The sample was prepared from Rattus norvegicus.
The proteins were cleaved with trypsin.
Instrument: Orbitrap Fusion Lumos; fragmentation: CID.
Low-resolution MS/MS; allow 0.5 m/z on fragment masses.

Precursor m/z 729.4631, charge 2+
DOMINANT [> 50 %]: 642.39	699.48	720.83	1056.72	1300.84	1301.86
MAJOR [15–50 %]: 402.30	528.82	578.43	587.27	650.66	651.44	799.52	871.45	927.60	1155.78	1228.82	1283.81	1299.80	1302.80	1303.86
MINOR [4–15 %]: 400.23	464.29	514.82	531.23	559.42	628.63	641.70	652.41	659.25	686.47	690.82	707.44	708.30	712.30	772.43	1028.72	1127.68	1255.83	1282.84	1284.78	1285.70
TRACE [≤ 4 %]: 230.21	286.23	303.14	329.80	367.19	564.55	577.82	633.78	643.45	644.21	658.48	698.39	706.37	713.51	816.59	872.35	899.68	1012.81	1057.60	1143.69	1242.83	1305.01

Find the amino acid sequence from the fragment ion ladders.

The uncharged mass of the precursor at m/z 729.4631 (2+) is 1456.912 Da.

y-ion ladder, read starting at the C-terminus, from H2O plus a proton (19.018):
y2 303.14: +284.12 = a gap that could be F + H, or H + M(+15.99), or Q + R
y3 402.30: +99.16 = V
y4 531.23: +128.93 = E
y5 659.25: +128.02 = Q
y6 772.43: +113.18 = L/I
y7 871.45: +99.02 = V
Gap from the last y ion to MH+: 586.47 = K(+229.16) with the terminal +229.16

b ladder, read from the N-terminal end, beginning with a proton (1.007):
b1 587.27: +586.26 = K(+229.16) with the terminal +229.16
b2 686.47: +99.20 = V
b3 799.52: +113.05 = L/I
b4 927.60: +128.08 = Q
b5 1056.72: +129.12 = E
b6 1155.78: +99.06 = V
b7 1283.81: +128.03 = Q
Taking water and the last b ion from MH+ leaves 156.10 = R

matched_peptide = (tmt)-K(tmt)VLQEVQR; calculated_mass = 1456.913 Da. The ladders do not distinguish L from I.

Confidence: firm, 99%
Assignments: 303.14 [y2], 402.30 [y3], 531.23 [y4], 659.25 [y5], 772.43 [y6], 871.45 [y7], 587.27 [b1], 686.47 [b2], 799.52 [b3], 927.60 [b4], 1056.72 [b5], 528.82 [b5 2+], 1155.78 [b6], 578.43 [b6 2+], 1283.81 [b7], 642.39 [b7 2+], 559.42 [a1], 658.48 [a2], 899.68 [a4], 1028.72 [a5], 1255.83 [a7], 720.83 [p-H2O 2+], 872.35 [y7 isotope], 1057.60 [b5 isotope], 1284.78 [b7 isotope]